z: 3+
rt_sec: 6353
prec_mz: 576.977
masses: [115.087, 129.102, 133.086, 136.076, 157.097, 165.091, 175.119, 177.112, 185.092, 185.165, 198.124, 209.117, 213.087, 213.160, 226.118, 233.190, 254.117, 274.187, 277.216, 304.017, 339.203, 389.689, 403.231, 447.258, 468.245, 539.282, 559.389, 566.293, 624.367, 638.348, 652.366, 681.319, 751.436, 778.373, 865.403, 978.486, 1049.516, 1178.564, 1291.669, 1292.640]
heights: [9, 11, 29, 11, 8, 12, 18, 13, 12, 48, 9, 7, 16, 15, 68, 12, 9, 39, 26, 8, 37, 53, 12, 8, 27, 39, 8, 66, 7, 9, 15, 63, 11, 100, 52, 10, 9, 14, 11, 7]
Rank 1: VLPQIEAISPDYEVR
Certainty: 0.99
Calculated mass: 1727.9094 Da
Explained intensity: 80%
Cleavages seen: 11 of 14
Protein: Acriflavine resistance protein (HCBAA847_0630, A0AAI8QGE3)
Protein's organism: Helicobacter cinaedi
Measured neutral mass: 1727.909 Da
Labelled peaks:
- 175.12: y(1)
- 274.19: y(2)
- 403.23: y(3)
- 566.29: y(4)
- 681.32: y(5)
- 778.37: y(6)
- 389.69: y(6)++
- 865.40: y(7)
- 978.49: y(8)
- 1049.52: y(9)
- 1178.56: y(10)
- 213.16: b(2)
- 751.44: b(7)
- 185.17: a(2)
- 157.10: int(SP-CO)
- 185.09: int(SP)
- 198.12: int(PQ-CO)
- 213.09: int(PD)
- 226.12: int(PQ)
- 339.20: int(LPQ)
- 468.25: int(PQIE)
- 539.28: int(PQIEA)
- 652.37: int(PQIEAI)
- 136.08: Imm-Y

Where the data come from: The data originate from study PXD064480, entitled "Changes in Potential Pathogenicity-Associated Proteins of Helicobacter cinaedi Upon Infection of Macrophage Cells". The sample was obtained from Helicobacter cinaedi CCUG 18818 = ATCC BAA-847. Sample details: strain: ATCC BAA-847. Enzyme: trypsin. MS/MS acquired on Q Exactive HF.